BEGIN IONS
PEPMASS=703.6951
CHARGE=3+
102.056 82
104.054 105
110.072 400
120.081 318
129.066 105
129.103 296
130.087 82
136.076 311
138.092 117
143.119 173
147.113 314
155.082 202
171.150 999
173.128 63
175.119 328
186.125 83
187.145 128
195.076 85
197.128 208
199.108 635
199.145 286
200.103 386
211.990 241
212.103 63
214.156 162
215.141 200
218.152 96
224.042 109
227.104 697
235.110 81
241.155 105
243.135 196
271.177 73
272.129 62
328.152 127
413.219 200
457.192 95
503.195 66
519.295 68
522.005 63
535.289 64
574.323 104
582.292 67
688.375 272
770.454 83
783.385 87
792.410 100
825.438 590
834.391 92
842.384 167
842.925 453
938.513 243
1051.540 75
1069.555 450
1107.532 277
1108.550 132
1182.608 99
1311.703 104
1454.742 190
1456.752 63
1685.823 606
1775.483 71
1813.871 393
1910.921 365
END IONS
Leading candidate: VVPETEE(+14.02)EIMLHNTAVQR
Conf.: toss-up
Alternative assignments: VVPETEEE(+14.02)IMLHNTAVQR [long shot]
From protein: Uncharacterized acyl-CoA thioester hydrolase YkhA (ykhA, P49851); Residues: 131-148; Protein's organism: Bacillus subtilis
Fragment ions for the first candidate:
mz,ion
102.056,Imm-E
104.054,Imm-M
110.072,Imm-H
171.150,a(2)
175.119,y(1)
197.128,int(VP)
199.108,int(PE-28)
199.145,b(2)
215.141,int(EI-28)
227.104,int(PE)
243.135,int(EI)
328.152,int(PET)
413.219,y(7)^2
457.192,int(PETE)
503.195,int(ETEE(+14.02))
535.289,y(9)^2
574.323,y(5)
688.375,y(6)
783.385,y(13)-18^2
792.410,y(13)^2
825.438,y(7)
834.391,y(14)-17^2
842.925,y(14)^2
938.513,y(8)
1051.540,y(9)-18
1069.555,y(9)
1311.703,y(11)
1454.742,y(12)
1813.871,y(15)
1910.921,y(16)

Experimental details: Taxonomy: Bacillus subtilis subsp. subtilis str. 168. Conditions of this sample: strain: 168. Enzyme: trypsin. The measurements were made on Q Exactive.